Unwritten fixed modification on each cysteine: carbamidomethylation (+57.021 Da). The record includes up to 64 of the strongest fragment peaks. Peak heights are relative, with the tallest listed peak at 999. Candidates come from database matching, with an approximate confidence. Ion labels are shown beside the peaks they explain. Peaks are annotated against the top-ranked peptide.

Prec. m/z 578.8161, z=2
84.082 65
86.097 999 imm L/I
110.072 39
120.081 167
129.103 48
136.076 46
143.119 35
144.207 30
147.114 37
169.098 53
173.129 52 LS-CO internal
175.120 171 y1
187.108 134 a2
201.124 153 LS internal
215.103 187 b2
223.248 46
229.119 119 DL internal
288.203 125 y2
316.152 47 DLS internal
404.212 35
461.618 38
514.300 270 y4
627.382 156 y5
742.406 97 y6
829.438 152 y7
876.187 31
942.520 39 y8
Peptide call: VDLSDIPEIR (0.99)
Chemical formula: C50H85N13O18
Calculated monoisotopic mass: 1155.6136 Da
Share of listed intensity explained: 80%
Backbone bonds with an ion: 7 of 9
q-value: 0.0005
Protein: Vacuolar protein sorting-associated protein 45 (SMACR_05365, A0A8S8ZLG8)
Residues: 262-271
Protein's organism: Sordaria macrospora
Neutral mass: 1155.618 Da

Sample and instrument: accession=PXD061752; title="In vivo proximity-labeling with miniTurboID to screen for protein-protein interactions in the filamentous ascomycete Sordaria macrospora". Sample source (organism): Sordaria macrospora. Enzymatic digestion was performed using trypsin. The measurements were made on Q Exactive HF. Fragment peaks have been charge-reduced to 1+ wherever their charge could be determined.